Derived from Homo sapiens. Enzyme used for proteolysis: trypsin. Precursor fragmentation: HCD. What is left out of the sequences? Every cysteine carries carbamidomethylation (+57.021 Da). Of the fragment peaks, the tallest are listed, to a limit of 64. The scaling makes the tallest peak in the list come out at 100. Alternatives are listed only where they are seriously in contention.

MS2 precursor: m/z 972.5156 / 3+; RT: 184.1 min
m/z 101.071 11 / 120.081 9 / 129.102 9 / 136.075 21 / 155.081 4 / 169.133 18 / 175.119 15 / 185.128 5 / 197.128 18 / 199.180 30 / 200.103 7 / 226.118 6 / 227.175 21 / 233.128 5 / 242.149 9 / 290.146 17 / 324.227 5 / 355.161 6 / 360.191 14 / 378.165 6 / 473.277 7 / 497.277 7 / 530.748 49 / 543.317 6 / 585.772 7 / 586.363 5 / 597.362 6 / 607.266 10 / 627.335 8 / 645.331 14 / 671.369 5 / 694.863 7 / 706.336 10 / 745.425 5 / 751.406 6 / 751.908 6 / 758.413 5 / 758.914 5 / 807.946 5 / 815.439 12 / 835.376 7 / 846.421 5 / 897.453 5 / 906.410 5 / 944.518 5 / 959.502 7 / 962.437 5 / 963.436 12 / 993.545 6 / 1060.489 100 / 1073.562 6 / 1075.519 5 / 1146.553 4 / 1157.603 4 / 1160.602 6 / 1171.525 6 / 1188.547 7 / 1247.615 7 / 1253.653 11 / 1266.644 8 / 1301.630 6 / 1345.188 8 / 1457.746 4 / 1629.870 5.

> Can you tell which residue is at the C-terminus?
Arginine, R.

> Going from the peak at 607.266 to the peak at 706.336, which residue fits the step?
A difference of 99.070 is observed; it matches valine (V), residue mass 99.068.

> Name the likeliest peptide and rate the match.
LLPVYLNCVLKSDVLQPGAEVTTDDR
Reliability: high, 99%

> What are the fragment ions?
1060.489,y10
530.748,y10++
199.180,a2
136.075,imm(Y)
227.175,b2
169.133,PV-CO internal
197.128,PV internal
290.146,y2
175.119,y1
360.191,PVY internal
963.436,y9
101.071,imm(Q)
607.266,y5
706.336,y6
242.149,LQ internal
1345.188,y24++
473.277,LPVY internal
1188.547,y11
835.376,y7
585.772,y11-H2O++
226.118,QP internal
1301.630,y12
1171.525,y11-NH3
355.161,PGAE internal
758.914,b13++ iso1
324.227,b3
758.413,b13++
586.363,b5
906.410,y8
807.946,b14++
155.081,PG internal

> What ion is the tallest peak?
mz=1060.489; ion=y10; description=the last 10 residues (PGAEVTTDDR), charge 1+